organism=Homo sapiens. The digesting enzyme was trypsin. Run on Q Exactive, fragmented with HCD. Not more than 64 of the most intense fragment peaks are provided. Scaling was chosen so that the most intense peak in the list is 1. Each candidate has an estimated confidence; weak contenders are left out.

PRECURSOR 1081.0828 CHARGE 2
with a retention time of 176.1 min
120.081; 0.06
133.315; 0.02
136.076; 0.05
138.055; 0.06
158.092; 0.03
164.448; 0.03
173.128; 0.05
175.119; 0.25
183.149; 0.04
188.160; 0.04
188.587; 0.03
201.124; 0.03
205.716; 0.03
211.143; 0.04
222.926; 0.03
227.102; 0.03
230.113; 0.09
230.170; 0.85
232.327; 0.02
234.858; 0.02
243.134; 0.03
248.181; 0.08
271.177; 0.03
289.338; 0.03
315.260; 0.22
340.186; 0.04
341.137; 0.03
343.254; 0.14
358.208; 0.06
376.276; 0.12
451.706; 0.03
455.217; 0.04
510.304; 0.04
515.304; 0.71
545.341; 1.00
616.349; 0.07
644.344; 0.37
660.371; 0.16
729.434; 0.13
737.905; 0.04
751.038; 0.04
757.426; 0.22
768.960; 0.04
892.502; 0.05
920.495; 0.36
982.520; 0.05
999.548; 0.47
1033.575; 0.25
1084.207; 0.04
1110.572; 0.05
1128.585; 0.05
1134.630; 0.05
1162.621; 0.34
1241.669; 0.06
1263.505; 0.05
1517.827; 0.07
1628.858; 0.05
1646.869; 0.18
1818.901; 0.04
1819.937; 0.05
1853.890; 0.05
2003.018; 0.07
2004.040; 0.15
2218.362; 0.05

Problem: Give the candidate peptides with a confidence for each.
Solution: [+229.1629]-IGDELYLEPLEDGLSLR
Probability correct: 99%

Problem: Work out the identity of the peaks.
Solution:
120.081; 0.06 unknown
133.315; 0.02 unknown
136.076; 0.05 immonium Y
138.055; 0.06 unknown
158.092; 0.03 y1-NH3
164.448; 0.03 unknown
173.128; 0.05 LS-CO internal
175.119; 0.25 y1
183.149; 0.04 PL-CO internal
188.160; 0.04 unknown
188.587; 0.03 unknown
201.124; 0.03 LS internal
205.716; 0.03 unknown
211.143; 0.04 PL internal
222.926; 0.03 unknown
227.102; 0.03 EP internal
230.113; 0.09 unknown
230.170; 0.85 whole tag
232.327; 0.02 unknown
234.858; 0.02 unknown
243.134; 0.03 EL internal
248.181; 0.08 unknown
271.177; 0.03 y2-NH3
289.338; 0.03 unknown
315.260; 0.22 a1
340.186; 0.04 LEP internal
341.137; 0.03 unknown
343.254; 0.14 b1
358.208; 0.06 y3-NH3
376.276; 0.12 unknown
451.706; 0.03 unknown
455.217; 0.04 PLED internal
510.304; 0.04 unknown
515.304; 0.71 b3
545.341; 1.00 y5
616.349; 0.07 a4
644.344; 0.37 b4
660.371; 0.16 y6
729.434; 0.13 a5
737.905; 0.04 unknown
751.038; 0.04 unknown
757.426; 0.22 b5
768.960; 0.04 unknown
892.502; 0.05 a6
920.495; 0.36 b6
982.520; 0.05 y9-NH3
999.548; 0.47 y9
1033.575; 0.25 b7
1084.207; 0.04 unknown
1110.572; 0.05 y10-H2O
1128.585; 0.05 y10
1134.630; 0.05 a8
1162.621; 0.34 b8
1241.669; 0.06 y11
1263.505; 0.05 unknown
1517.827; 0.07 y13
1628.858; 0.05 y14-H2O
1646.869; 0.18 y14
1818.901; 0.04 y16
1819.937; 0.05 unknown
1853.890; 0.05 unknown
2003.018; 0.07 unknown
2004.040; 0.15 unknown
2218.362; 0.05 unknown